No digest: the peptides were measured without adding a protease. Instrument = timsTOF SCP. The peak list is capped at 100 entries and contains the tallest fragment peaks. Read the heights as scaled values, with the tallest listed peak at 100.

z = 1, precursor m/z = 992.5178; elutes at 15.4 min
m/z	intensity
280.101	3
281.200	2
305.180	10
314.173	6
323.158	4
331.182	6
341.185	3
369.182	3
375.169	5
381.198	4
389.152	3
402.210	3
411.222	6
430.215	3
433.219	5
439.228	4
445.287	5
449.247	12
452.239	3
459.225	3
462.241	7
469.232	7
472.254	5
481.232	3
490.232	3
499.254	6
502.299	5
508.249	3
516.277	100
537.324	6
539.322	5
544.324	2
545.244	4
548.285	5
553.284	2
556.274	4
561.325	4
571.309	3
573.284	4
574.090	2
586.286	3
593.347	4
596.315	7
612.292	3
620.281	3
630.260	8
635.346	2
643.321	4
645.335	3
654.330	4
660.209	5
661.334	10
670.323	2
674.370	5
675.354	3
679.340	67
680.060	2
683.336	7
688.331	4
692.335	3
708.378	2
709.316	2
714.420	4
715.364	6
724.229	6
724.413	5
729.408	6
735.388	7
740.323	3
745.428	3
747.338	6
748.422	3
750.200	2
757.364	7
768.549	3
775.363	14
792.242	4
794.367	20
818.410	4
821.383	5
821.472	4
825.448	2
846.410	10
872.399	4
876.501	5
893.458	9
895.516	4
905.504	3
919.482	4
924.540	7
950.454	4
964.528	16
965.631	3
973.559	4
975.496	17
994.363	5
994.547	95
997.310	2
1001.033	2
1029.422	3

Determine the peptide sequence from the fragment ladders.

The precursor sits at m/z 992.5178 with charge 1+, so the neutral mass is 991.511 Da.

y ions: C-terminus first, starting mass water plus a proton (19.018):
y(n) 305.180: +286.162 = an open gap
y(n) 516.277: +211.097 = perhaps N + P (order unknown)
y(n) 679.340: +163.063 = Y
y(n) 794.367: +115.027 = D
Interval from the last y ion to the full peptide (MH+): 198.15 = perhaps V + V

In the b series, reading runs from the N-terminus and begins at a proton (1.007):
b(n) 314.173: +313.166 = an open gap
b(n) 688.331: +374.158 = an open gap
b(n) 775.363: +87.032 = S
b(n) 846.410: +71.047 = A
From: last b ion; to: whole peptide (MH+ - H2O); difference: 128.10 = K

These steps get as far as (198.15 Da)DY(211.097 Da)SAK, leaving the gaps open.

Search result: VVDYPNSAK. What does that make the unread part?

VV weighs 198.137, for the gap of 198.15.
PN weighs 211.096, for the gap of 211.097.
Total: 991.497 Da calculated, 991.511 Da from the precursor.

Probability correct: 0.99
Peak labels: y3 (305.180), y5 (516.277), y6 (679.340), y7 (794.367), b3 (314.173), b6 (688.331), b7 (775.363), b8 (846.410), y5-NH3 (499.254), y6-H2O (661.334), b4-H2O (459.225), b5-H2O (556.274), b6-H2O (670.323), b7-H2O (757.364), a8 (818.410), internal-YPN (375.169)